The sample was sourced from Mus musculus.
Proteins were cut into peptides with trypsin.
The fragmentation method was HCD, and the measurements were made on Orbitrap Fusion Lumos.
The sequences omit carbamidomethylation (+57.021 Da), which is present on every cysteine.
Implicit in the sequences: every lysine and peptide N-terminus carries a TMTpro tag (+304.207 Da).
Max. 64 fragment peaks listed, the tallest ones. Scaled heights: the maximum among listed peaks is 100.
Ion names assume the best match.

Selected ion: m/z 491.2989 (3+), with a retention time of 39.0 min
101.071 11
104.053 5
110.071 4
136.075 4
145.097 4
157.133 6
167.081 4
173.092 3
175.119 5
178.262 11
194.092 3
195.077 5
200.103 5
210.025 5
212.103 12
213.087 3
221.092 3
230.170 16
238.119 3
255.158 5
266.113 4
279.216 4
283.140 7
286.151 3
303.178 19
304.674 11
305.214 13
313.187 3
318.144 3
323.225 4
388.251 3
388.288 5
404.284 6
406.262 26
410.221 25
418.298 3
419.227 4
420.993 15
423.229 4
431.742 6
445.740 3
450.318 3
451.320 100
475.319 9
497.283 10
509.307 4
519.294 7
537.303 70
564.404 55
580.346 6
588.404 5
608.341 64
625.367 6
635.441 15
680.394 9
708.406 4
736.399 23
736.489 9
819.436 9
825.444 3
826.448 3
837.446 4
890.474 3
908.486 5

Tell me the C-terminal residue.
Lysine (K).

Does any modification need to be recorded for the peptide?
No modifications to list.

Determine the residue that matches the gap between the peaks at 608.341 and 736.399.
Gap 128.058: glutamine (Q), residue mass 128.059.

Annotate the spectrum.
y1 +K at 451.32, y2 +I at 564.40, y3 +A at 635.44, y4 +T at 736.49, b1 +T at 406.26, b2 +M at 537.30, b3 +A at 608.34, b4 +Q at 736.40, b5 +T at 837.45, b6 +A at 908.49, b2-H2O at 519.29, b5-H2O at 819.44, b6-H2O at 890.47, a2 at 509.31, a3 at 580.35, a4 at 708.41, TA-CO internal at 145.10, TA internal at 173.09, AQ internal at 200.10, Imm-Q at 101.07, Imm-M at 104.05, tag ion at 305.21

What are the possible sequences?
  TMAQTAIK - very strong